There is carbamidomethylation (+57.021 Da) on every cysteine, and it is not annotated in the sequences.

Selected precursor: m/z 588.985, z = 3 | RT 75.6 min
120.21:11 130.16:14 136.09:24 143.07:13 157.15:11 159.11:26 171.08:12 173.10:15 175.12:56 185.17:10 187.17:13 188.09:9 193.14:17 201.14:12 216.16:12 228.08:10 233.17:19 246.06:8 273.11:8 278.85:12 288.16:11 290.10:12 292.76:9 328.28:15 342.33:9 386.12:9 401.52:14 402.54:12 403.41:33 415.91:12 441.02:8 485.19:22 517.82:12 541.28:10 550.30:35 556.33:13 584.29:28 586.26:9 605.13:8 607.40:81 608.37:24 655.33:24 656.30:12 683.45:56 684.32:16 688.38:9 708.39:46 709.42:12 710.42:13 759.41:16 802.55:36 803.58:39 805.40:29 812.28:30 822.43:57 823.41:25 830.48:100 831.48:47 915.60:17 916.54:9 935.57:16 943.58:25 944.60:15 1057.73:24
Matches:
1. AAADRVVFINTGFLDR - 99%
Modified residues: none
Calculated monoisotopic mass: 1763.9319 Da
Bond coverage: 12 of 15
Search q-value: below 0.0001
Source protein: Malate synthase G (glcB, I7FMS9)
Taxon: Mycolicibacterium smegmatis
Annotation:
F immonium: 120.21
b2: 143.07
y1-H2O: 157.15
y1: 175.12
y2-NH3: 273.11
y2: 290.10
b6 2+: 292.76
b7 2+: 342.33
y3: 403.41
b8 2+: 415.91
b5: 485.19
y4: 550.30
a6: 556.33
b6: 584.29
y5: 607.40
b7: 683.45
b7 isotope: 684.32
y6: 708.39
y6 isotope: 709.42
y7-NH3: 805.40
y14 2+: 812.28
y7: 822.43
y7 isotope: 823.41
b8: 830.48
b8 isotope: 831.48
y8: 935.57
b9: 943.58
b9 isotope: 944.60
b10: 1057.73

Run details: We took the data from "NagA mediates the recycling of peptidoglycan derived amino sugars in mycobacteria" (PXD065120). The specimen is from Mycolicibacterium smegmatis. Sample conditions: material: whole cells; medium: Middlebrook 7H9; time: mid-exponential phase (OD600 0.8); genotype: wild type. Digested with trypsin. Which instrument? Orbitrap Fusion. Fragments were measured at unit resolution, so match them within 0.5 m/z.